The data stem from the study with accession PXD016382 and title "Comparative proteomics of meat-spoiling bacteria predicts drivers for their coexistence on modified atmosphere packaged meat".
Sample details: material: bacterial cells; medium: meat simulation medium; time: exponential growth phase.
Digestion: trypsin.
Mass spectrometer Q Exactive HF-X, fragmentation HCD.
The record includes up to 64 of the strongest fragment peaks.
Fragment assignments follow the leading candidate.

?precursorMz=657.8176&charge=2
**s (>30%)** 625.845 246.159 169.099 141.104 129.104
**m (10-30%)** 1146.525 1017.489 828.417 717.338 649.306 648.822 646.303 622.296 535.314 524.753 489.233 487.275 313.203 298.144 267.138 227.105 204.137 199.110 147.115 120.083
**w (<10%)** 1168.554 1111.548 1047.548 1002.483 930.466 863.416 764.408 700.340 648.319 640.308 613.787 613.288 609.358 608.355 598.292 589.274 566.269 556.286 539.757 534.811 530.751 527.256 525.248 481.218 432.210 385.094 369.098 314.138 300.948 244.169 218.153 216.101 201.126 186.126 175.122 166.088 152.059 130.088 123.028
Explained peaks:
mz,ion
166.088,y1
267.138,y2
646.303,y6
717.338,y7
1017.489,y10
1146.525,y11
622.296,y12^2
169.099,b2
298.144,b3
598.292,b6
863.416,b9
432.210,b9^2
524.753,b11^2
613.288,y12-H2O^2
613.787,y12-NH3^2
566.269,b12-H2O^2
141.104,a2
649.306,parent-NH3^2
314.138,PES internal
527.256,PESNV internal
120.083,imm F
First choice: APESNVAGHANTF (prob. 0.99)
Modifications: none
Theoretical neutral mass: 1313.6000 Da
Intensity explained: 32%
Bonds covered: 8 of 12
Peptide ends: one end was not made by the enzyme
Stretches of unproven order: S4-V6, G8-H9, A10-N11